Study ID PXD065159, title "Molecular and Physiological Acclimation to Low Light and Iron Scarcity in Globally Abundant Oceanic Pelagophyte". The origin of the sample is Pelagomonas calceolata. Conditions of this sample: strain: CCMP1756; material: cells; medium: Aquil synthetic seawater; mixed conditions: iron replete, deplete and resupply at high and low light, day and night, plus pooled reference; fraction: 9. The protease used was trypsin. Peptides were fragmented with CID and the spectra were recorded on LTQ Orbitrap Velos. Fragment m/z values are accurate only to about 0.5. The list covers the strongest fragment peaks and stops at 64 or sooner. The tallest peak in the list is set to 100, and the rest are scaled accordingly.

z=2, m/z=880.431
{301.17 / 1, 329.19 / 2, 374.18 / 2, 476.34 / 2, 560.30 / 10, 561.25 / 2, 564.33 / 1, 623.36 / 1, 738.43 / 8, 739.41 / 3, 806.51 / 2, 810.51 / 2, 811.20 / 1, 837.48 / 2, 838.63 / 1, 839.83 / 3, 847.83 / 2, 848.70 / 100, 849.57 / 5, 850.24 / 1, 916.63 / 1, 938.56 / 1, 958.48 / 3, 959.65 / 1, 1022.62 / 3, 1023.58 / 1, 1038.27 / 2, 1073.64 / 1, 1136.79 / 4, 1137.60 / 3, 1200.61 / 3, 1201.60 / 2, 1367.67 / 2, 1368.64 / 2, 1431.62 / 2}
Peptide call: (tmt)-VFFDVTM(ox)DGEAAGR [99%]
Theoretical neutral mass: 1758.8450 Da | Matched intensity: 21% | Bonds covered: 6 of 13 | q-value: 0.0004 | Observed mass: 1758.847 Da | Stretches of unproven order: V1-F2, M7-D8, G9-R14
Ions assigned:
ion	m/z
y6	560.30
y10	1022.62
b2	476.34
b3	623.36
b4	738.43
b5	837.48
b6	938.56
b8	1200.61
y6 isotope	561.25
b4 isotope	739.41
b5 isotope	838.63
y10 isotope	1023.58
b8 isotope	1201.60